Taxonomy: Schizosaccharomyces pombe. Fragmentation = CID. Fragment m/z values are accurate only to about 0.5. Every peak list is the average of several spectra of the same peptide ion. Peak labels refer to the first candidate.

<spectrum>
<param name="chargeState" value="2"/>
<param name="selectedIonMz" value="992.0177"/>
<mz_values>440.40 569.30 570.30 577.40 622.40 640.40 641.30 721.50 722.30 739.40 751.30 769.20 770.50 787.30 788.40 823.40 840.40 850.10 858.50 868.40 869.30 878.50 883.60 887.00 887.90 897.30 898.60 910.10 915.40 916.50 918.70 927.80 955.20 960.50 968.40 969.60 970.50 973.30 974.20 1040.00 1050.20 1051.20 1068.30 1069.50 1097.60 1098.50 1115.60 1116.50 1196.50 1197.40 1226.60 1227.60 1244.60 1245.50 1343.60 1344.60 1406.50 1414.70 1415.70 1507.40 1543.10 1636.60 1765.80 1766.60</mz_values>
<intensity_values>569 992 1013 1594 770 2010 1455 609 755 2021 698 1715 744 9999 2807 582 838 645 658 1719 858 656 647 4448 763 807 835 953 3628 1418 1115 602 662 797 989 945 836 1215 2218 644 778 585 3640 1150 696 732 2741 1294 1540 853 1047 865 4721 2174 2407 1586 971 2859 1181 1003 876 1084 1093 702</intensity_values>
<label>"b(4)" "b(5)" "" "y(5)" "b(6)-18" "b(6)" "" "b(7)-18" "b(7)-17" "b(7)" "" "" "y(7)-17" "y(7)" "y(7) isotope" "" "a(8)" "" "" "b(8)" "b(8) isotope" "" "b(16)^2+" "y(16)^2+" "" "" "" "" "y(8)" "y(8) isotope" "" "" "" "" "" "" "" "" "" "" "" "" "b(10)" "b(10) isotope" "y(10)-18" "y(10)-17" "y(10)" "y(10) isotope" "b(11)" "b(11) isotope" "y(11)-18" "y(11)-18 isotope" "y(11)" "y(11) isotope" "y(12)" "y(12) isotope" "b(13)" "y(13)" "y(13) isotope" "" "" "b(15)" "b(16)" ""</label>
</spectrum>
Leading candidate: PITQEAVEEAKPITEEAK (confidence 99%)
Monoisotopic mass: 1982.0208 Da; Cleavages seen: 11 of 17; Protein match: Large ribosomal subunit protein eL13 (rpl13, O74175); Protein positions: 154-171; Taxon: Schizosaccharomyces pombe